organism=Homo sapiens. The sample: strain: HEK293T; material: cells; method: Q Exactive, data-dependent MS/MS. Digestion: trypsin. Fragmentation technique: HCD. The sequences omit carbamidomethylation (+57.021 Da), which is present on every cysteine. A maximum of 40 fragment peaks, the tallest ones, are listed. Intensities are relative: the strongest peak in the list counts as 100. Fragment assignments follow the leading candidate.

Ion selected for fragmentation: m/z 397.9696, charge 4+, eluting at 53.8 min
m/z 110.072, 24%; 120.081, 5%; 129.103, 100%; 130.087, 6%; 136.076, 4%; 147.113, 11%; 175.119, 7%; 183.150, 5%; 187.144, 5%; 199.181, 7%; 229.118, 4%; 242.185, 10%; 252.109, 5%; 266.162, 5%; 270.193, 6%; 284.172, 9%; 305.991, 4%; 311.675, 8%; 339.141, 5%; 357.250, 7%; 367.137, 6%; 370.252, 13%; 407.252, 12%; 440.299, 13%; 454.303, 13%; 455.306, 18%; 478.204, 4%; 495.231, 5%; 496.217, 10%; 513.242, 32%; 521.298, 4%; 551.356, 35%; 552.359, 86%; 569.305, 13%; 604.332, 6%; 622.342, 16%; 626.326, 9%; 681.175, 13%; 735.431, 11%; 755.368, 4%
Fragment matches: H immonium (110.072), y1-H2O (129.103), y1-NH3 (130.087), y1 (147.113), y2-H2O (266.162), b2 (270.193), y2 (284.172), b5 2+ (311.675), int(NN[+0.9840]H) (367.137), b3 (407.252), y4-H2O (495.231), y4-NH3 (496.217), y4 (513.242), b4 (521.298), b5-H2O (604.332), b5 (622.342), y5 (626.326), b6 (735.431), y6 (755.368)
Peptide call: RLHNTIVEINN[+0.9840]HK
P(correct): 0.55
Lower-ranked matches: RLHNTIVEIN[+0.9840]NHK (prob. 0.40)
Too few site-determining ions to place the modification firmly.
Taxon: Homo sapiens